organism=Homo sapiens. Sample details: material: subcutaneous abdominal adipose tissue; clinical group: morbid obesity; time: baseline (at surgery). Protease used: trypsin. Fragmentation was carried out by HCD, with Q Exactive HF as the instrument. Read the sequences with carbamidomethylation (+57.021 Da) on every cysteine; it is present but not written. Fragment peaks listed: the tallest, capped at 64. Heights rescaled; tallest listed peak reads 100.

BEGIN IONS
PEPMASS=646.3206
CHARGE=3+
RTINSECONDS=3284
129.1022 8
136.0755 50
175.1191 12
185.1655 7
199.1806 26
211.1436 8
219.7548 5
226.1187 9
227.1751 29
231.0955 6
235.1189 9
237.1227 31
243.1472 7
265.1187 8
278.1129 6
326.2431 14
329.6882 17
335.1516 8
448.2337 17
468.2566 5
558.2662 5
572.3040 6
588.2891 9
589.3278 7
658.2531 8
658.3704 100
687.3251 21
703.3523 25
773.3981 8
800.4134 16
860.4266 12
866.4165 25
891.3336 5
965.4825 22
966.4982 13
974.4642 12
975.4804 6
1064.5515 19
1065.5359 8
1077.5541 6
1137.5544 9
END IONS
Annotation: 175.1191 y1 +R; 335.1516 y2 +C; 448.2337 y3 +I; 658.3704 y5 +PL; 329.6882 y5++; 773.3981 y6 +D; 860.4266 y7 +S; 974.4642 y8 +N; 1137.5544 y9 +Y; 243.1472 b2 +NK; 237.1227 b4++ +TE; 572.3040 b5 +V; 687.3251 b6 +D; 800.4134 b7 +I; 226.1187 b2-NH3; 199.1806 int(LI-CO); 211.1436 int(PL); 227.1751 int(LI); 231.0955 int(TE); 278.1129 int(YN); 136.0755 Y immonium
Ranked matches:
1. NKTEVDIYNSDPLICR [firm, 99%]
Elemental formula: C82H133N23O29S; Calculated monoisotopic mass: 1935.9360 Da; Precursor error: +2.0 ppm; Intensity explained: 66%; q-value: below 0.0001; Source protein: Monoglyceride lipase (MGLL, Q99685); Residues: 187-202; Protein's organism: Homo sapiens; Measured neutral mass: 1935.940 Da; Order not shown by the fragments: N1-K2, T3-E4, P12-L13